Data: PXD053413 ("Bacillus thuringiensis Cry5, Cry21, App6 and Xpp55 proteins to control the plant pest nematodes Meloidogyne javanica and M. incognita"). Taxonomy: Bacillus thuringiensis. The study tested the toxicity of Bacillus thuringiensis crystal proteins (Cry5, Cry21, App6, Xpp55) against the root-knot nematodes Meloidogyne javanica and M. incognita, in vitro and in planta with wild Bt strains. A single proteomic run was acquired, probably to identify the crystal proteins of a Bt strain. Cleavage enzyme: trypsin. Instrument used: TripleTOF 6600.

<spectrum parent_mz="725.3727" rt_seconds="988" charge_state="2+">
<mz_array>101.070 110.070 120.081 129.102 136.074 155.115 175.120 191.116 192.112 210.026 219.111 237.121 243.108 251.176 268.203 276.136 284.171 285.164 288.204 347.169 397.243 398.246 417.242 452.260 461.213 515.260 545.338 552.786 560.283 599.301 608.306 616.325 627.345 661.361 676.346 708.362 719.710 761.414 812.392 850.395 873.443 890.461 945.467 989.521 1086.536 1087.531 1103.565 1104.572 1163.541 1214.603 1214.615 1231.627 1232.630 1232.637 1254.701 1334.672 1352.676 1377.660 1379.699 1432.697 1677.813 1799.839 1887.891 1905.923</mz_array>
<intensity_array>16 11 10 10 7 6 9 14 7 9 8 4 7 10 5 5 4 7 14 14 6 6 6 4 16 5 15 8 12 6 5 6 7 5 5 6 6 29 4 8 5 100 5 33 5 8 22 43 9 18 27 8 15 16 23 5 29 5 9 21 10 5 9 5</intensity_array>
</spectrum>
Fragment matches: y1 = 175.120 | y2 = 288.204 | y3 = 417.242 | y4 = 545.338 | y6 = 761.414 | y7 = 890.461 | y8 = 989.521 | y9 = 1103.565 | y10 = 1231.627 | y10++ = 616.325 | b2 = 219.111 | b3 = 347.169 | b4 = 461.213 | b5 = 560.283 | y7-NH3 = 873.443 | y9-NH3 = 1086.536 | y10-NH3 = 1214.603 | a2 = 191.116 | int(QN) = 243.108 | int(FQ) = 276.136 | immonium Q = 101.070 | immonium F = 120.081
Peptide call: AFQNVETDKEIR
Reliability: very strong
Calculated mass: 1448.7260 Da
Error: +3.4 ppm
Precursor neutral mass: 1448.731 Da